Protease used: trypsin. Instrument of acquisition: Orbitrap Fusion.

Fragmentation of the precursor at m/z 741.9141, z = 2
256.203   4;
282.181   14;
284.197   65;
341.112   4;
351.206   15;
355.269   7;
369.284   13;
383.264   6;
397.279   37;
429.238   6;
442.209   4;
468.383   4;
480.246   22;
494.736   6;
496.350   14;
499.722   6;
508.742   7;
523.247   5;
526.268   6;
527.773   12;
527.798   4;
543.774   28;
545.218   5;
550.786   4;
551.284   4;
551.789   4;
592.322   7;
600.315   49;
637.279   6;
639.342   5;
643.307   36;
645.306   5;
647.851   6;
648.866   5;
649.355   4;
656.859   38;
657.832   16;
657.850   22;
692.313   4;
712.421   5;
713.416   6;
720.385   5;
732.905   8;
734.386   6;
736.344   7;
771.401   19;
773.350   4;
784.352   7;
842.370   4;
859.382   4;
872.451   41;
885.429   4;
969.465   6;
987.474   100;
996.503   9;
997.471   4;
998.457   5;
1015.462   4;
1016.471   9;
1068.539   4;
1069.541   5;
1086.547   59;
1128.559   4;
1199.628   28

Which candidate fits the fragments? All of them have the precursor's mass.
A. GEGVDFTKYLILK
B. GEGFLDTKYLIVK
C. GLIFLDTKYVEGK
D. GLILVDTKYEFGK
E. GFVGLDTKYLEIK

Answer: D

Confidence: 0.99
Annotation: a(3) = 256.20 | b(3) = 284.20 | y(3) = 351.21 | a(4) = 369.28 | b(4) = 397.28 | y(4) = 480.25 | b(5) = 496.35 | y(9)^2 = 543.77 | y(10)^2 = 600.32 | y(5) = 643.31 | y(11)-H2O^2 = 647.85 | y(11)^2 = 656.86 | b(7) = 712.42 | prec-H2O^2 = 732.91 | y(6) = 771.40 | y(7) = 872.45 | y(8)-H2O = 969.47 | y(8) = 987.47 | y(9)-H2O = 1068.54 | y(9)-H2O isotope = 1069.54 | y(9) = 1086.55 | y(10) = 1199.63